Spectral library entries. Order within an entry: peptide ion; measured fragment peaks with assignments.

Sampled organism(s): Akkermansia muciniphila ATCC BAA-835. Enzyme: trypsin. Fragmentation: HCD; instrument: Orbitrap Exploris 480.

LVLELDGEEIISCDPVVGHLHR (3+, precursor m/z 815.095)
> 101.07 (8)
> 104.05 (7)
> 110.07 (11) (imm H)
> 120.08 (17)
> 129.10 (25)
> 136.08 (8)
> 175.12 (20) (y1)
> 185.16 (99) (a2)
> 197.13 (9) (internal PV)
> 213.16 (84) (b2)
> 215.14 (24) (internal LE-CO)
> 243.13 (43) (internal LE)
> 302.10 (7) (internal DGE)
> 312.18 (12) (y2)
> 316.11 (9) (internal GEE)
> 326.24 (16) (b3)
> 342.20 (12) (internal VLE)
> 356.22 (14) (internal LEL)
> 425.26 (11) (y3)
> 427.29 (6) (a4)
> 429.20 (10) (internal GEEI)
> 431.14 (17) (internal DGEE)
> 455.29 (23) (b4)
> 457.77 (28) (y8 2+)
> 471.24 (8) (internal LELD)
> 516.23 (6)
> 526.21 (10)
> 544.22 (25)
> 562.32 (10) (y4)
> 610.30 (18) (y11 2+)
> 619.34 (39) (y5)
> 629.32 (8)
> 657.31 (18)
> 666.85 (22) (y12 2+)
> 673.27 (8)
> 718.41 (24) (y6)
> 723.39 (11) (y13 2+)
> 765.39 (9)
> 786.35 (19)
> 787.91 (12) (y14 2+)
> 788.40 (11)
> 806.94 (6)
> 852.44 (7) (y15 2+)
> 880.94 (30) (y16 2+)
> 884.42 (8)
> 899.44 (12)
> 911.94 (9)
> 914.53 (100) (y8)
> 929.48 (6)
> 930.50 (8)
> 938.46 (36) (y17 2+)
> 995.00 (32) (y18 2+)
> 998.50 (9) (b9)
> 1012.52 (6) (y9-NH3)
> 1019.85 (9)
> 1029.55 (15) (y9)
> 1050.51 (7) (y19-H2O 2+)
> 1059.53 (24) (y19 2+)
> 1107.56 (7)
> 1116.07 (41) (y20 2+)
> 1132.57 (20) (y10)
> 1219.60 (64) (y11)
> 1332.68 (34) (y12)
> 1445.76 (8) (y13)
Est. probability: 99%

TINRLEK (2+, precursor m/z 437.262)
> 101.07 (5)
> 102.06 (3) (imm E)
> 104.05 (2)
> 110.07 (3)
> 129.10 (22) (y1-H2O)
> 130.09 (18) (y1-NH3)
> 142.12 (3)
> 143.12 (3)
> 147.11 (24) (y1)
> 157.10 (2)
> 169.13 (2)
> 175.12 (3)
> 187.14 (82) (a2)
> 215.14 (9) (b2)
> 240.13 (3)
> 241.13 (2)
> 254.13 (2)
> 258.15 (5) (y2-H2O)
> 276.16 (5) (y2)
> 285.69 (2)
> 328.16 (2)
> 330.20 (2) (y5 2+)
> 386.21 (6)
> 386.74 (13) (y6 2+)
> 389.24 (2) (y3)
> 415.25 (5)
> 420.23 (2)
> 427.72 (5)
> 428.20 (2)
> 428.26 (6) (parent-H2O 2+)
> 428.75 (4) (parent-NH3 2+)
> 478.24 (3)
> 485.28 (12) (b4)
> 513.28 (8) (internal NRLE)
> 527.26 (6)
> 531.29 (12)
> 540.31 (3)
> 545.34 (4) (y4)
> 570.37 (2)
> 574.31 (2)
> 598.38 (8)
> 599.79 (3)
> 602.36 (2)
> 616.29 (2)
> 624.35 (2)
> 626.36 (2)
> 632.38 (2)
> 641.37 (11) (y5-H2O)
> 642.36 (14) (y5-NH3)
> 659.24 (3)
> 659.38 (100) (y5)
> 659.53 (2)
> 673.34 (6)
> 683.40 (2)
> 699.42 (10)
> 700.42 (2)
> 702.40 (2)
> 709.40 (2) (b6-H2O)
> 716.43 (2)
> 727.42 (32)
> 744.42 (2)
> 745.43 (8)
> 760.36 (4)
> 772.47 (14) (y6)
Est. probability: 99%